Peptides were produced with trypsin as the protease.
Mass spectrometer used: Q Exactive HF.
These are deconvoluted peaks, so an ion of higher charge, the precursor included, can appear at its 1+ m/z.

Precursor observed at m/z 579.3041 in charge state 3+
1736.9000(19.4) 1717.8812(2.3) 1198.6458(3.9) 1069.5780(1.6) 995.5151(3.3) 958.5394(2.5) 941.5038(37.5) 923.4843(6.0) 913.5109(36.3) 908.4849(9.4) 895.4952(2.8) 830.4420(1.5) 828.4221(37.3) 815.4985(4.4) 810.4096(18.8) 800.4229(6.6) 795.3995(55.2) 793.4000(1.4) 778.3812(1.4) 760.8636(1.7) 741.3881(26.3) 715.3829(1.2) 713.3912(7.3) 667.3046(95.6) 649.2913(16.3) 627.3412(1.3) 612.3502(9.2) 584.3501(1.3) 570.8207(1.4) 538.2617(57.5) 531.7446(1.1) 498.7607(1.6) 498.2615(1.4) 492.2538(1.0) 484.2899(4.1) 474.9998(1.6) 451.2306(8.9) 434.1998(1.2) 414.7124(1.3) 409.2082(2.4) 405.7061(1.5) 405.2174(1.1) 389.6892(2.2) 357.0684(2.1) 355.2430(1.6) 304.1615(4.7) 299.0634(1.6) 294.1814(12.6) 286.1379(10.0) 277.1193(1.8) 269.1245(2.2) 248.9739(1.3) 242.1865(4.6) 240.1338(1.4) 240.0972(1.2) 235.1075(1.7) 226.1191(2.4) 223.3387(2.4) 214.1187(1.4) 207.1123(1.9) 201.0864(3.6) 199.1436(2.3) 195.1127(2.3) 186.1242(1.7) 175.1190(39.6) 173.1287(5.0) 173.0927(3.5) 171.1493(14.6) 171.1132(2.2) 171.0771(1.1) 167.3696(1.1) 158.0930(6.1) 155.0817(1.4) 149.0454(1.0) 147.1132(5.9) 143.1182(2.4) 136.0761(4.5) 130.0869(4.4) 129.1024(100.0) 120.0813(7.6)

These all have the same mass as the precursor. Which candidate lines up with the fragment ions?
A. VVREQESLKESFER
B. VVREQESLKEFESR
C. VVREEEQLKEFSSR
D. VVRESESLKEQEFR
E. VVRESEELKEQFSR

A fits best.

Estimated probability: 99%
Ions assigned: 120.08 = immonium F, 158.09 = y_1-NH3, 171.15 = a_2, 175.12 = y_1, 199.14 = b_2, 207.11 = internal-SF-CO, 226.12 = y_3²⁺, 235.11 = internal-SF, 242.19 = internal-LK, 277.12 = internal-FE, 304.16 = y_2, 355.24 = b_3, 389.69 = y_6-NH3²⁺, 405.71 = b_7-H2O²⁺, 414.71 = b_7²⁺, 434.20 = y_3-NH3, 451.23 = y_3, 484.29 = b_4, 498.26 = y_8²⁺, 498.76 = y_8²⁺ M+1, 538.26 = y_4, 584.35 = a_5, 612.35 = b_5, 649.29 = y_5-H2O, 667.30 = y_5, 713.39 = a_6, 741.39 = b_6, 760.86 = y_12-NH3²⁺, 795.40 = y_6, 800.42 = a_7, 810.41 = b_7-H2O, 828.42 = b_7, 908.48 = y_7, 913.51 = a_8, 941.50 = b_8, 995.52 = y_8, 1198.65 = b_10